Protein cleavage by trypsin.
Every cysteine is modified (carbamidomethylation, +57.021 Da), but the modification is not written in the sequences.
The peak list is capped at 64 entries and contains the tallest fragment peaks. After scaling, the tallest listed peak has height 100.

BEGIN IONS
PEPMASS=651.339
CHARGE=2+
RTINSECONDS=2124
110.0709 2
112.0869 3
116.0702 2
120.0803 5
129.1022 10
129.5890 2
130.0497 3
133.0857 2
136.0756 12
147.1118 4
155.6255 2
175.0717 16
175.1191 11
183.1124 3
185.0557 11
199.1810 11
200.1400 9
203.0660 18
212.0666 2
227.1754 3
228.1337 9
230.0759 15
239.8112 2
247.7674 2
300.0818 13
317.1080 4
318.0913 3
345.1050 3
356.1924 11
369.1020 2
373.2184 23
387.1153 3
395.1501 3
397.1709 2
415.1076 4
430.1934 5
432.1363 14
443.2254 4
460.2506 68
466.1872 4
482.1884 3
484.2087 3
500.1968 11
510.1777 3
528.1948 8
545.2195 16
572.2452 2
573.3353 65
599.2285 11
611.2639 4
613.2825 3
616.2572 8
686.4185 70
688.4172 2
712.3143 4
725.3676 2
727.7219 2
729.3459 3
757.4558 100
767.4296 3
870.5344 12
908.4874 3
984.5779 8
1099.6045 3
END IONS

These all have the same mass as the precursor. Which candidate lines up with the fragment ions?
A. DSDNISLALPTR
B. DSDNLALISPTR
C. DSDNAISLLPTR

B, which is DSDNLALISPTR. Matched ions (b and y): 10 for A, 15 for B and 10 for C.

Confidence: 99%
Ions assigned:
y1+ 175.1191
y3+ 373.2184
y4+ 460.2506
y5+ 573.3353
y6+ 686.4185
y7+ 757.4558
y8+ 870.5344
y9+ 984.5779
y10+ 1099.6045
b2+ 203.0660
b3+ 318.0913
b4+ 432.1363
b5+ 545.2195
b6+ 616.2572
b7+ 729.3459
y3-NH3+ 356.1924
y4-NH3+ 443.2254
b2-H2O+ 185.0557
b3-H2O+ 300.0818
b4-NH3+ 415.1076
b5-NH3+ 528.1948
b6-NH3+ 599.2285
b7-NH3+ 712.3143
a2+ 175.0717
internal-LI-CO 199.1810
internal-NL-CO 200.1400
internal-LI 227.1754
internal-NL 228.1337
internal-DN 230.0759
internal-SDN 317.1080
internal-SDNL 430.1934
imm. R-NH3 112.0869